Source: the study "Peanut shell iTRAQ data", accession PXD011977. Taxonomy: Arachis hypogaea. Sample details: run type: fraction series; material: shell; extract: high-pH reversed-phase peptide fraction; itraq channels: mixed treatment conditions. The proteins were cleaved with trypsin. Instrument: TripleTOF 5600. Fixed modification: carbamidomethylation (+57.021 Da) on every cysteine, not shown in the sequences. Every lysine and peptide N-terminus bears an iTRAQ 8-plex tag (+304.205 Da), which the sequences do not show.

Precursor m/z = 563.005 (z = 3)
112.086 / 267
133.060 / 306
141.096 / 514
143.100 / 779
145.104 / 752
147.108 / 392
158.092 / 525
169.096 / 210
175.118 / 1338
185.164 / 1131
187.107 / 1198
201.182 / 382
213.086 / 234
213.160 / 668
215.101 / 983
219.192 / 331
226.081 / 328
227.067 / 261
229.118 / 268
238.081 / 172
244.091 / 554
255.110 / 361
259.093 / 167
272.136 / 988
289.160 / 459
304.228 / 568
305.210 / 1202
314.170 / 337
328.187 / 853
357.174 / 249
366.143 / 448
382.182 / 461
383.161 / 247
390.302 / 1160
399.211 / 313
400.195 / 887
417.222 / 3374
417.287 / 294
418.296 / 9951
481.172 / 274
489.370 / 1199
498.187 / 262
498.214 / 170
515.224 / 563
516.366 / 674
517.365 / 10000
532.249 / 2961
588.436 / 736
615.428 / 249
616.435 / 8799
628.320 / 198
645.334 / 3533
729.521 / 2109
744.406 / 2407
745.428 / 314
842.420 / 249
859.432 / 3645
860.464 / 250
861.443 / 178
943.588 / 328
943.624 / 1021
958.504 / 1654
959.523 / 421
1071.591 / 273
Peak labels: 175.118 y1 +R, 289.160 y2 +N, 417.222 y3 +Q, 532.249 y4 +D, 645.334 y5 +I, 744.406 y6 +V, 859.432 y7 +D, 958.504 y8 +V, 1071.591 y9 +I, 418.296 b1 +L, 517.365 b2 +V, 616.435 b3 +V, 729.521 b4 +I, 943.624 b6 +VD, 158.092 y1-NH3, 272.136 y2-NH3, 399.211 y3-H2O, 400.195 y3-NH3, 515.224 y4-NH3, 314.170 y5-H2O 2+, 390.302 a1, 489.370 a2, 588.436 a3, 185.164 internal VI-CO, 187.107 internal VD-CO, 213.160 internal VI, 215.101 internal VD, 229.118 internal ID, 328.187 internal IVD, 112.086 immonium R-NH3
Call: LVVIVDVIDQNR
Conf.: 99%
PTMs: only the fixed ones
Explained intensity: 83%